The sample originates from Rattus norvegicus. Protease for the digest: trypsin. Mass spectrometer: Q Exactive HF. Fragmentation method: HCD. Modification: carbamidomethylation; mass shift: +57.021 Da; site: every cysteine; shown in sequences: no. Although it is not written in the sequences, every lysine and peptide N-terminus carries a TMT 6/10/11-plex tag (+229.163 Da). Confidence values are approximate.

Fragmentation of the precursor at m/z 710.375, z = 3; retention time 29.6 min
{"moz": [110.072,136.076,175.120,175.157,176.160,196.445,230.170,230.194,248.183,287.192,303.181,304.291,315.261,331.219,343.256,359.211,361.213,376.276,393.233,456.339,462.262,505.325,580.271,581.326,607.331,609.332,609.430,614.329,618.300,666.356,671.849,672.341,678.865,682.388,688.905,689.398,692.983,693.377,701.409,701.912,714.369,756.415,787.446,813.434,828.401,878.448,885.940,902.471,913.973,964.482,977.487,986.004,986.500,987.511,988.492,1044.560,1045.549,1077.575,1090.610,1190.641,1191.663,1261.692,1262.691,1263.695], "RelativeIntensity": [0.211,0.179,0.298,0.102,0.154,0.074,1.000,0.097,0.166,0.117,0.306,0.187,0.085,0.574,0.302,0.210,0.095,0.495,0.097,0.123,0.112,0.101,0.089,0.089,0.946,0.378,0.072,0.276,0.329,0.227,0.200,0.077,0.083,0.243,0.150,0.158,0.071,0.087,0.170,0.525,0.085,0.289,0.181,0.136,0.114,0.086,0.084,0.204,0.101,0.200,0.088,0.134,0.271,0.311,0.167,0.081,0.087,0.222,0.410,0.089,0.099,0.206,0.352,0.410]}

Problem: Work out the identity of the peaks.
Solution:
H immonium 110.072
y1 175.120
whole tag 230.170
y2 303.181
a1 331.219
b1 359.211
y7++ 614.329
y4 618.300
y8++ 671.849
b9++ 756.415
b5 787.446
b6 902.471
b11++ 913.973

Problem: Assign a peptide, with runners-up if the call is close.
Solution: {"EILSDDKHDWEQR": "98%"}

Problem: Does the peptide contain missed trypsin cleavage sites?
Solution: The missed-cleavage count is 1, with no cut after K7.

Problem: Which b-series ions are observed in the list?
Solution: b1, b5, b6, b9 and b11.